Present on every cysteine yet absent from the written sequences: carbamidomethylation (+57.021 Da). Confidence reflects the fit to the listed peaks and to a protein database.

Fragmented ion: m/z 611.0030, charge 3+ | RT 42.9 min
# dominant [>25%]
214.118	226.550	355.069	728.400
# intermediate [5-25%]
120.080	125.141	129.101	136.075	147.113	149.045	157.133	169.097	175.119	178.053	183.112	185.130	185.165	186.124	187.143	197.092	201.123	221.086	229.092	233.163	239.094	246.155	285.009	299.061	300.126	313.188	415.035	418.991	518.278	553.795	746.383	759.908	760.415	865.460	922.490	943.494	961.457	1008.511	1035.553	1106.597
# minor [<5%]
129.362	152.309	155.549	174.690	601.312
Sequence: VNVNGGAIAIGHPIGASGAR
Est. probability: 95%
Elemental formula: C78H131N27O24
Calculated mass: 1829.9860 Da
Backbone bonds with an ion: 10 of 19
Stretches of unproven order: V1-N2, N4-I8, P13-I14, G15-G18
Interpreted peaks: 175.119 y1, 186.124 a2, 197.092 b2-NH3, 214.118 b2, 229.092 internal NGG, 246.155 y2, 313.188 b3, 518.278 y6, 728.400 y8, 759.908 y17²⁺, 760.415 y17²⁺ M+1, 865.460 y9, 922.490 y10, 1035.553 y11, 1106.597 y12

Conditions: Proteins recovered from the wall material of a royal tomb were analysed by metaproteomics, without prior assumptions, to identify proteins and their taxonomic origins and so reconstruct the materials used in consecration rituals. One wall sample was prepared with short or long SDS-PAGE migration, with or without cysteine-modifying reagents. Recorded for this sample: material: tomb wall material. The digesting enzyme was trypsin. Spectra were recorded on Orbitrap Exploris 480 using HCD fragmentation.